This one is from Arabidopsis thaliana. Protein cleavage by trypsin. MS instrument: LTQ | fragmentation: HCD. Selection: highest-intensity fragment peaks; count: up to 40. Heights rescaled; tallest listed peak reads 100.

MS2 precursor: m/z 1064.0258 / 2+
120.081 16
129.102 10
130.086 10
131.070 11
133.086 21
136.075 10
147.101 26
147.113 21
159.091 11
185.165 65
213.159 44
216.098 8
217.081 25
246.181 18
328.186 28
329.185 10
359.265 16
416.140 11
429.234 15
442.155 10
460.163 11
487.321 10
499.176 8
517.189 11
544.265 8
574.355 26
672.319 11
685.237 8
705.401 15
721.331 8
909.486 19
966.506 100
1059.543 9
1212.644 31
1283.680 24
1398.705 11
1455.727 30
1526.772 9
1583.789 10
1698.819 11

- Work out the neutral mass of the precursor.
  First m/z − 1.00728, then × 2: 2126.037 Da.

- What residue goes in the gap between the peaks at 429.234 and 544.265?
  The difference is 115.031, which corresponds to asparagine (N) with deamidation, residue mass 115.027.

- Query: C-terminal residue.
  It is lysine (K).

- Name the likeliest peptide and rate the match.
  LVDTN[Deamidated]GAGDAFVGGFMSQLVK, 99%

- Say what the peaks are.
  y1 = 147.113, y2 = 246.181, y3 = 359.265, y4 = 487.321, y5 = 574.355, y6 = 705.401, y8 = 909.486, y9 = 966.506, y11 = 1212.644, y12 = 1283.680, y13 = 1398.705, y14 = 1455.727, y15 = 1526.772, y16 = 1583.789, y17 = 1698.819, b2 = 213.159, b3 = 328.186, b4 = 429.234, b5 = 544.265, b7 = 672.319, y1-18 = 129.102, y1-17 = 130.086, a2 = 185.165, internal-SQ = 216.098, internal-DT = 217.081, F immonium = 120.081

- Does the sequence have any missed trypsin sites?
  Missed cleavages: none.

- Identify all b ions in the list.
  b2, b3, b4, b5 and b7.

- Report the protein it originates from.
  Adenosine kinase 2 (ADK2, Q9LZG0), residues 292 to 312; the same sequence is also encoded elsewhere (other genes: 3).

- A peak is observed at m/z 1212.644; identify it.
  The peak at m/z 1212.644 is assigned to y11, which represents the last 11 residues (FVGGFMSQLVK), charge 1+.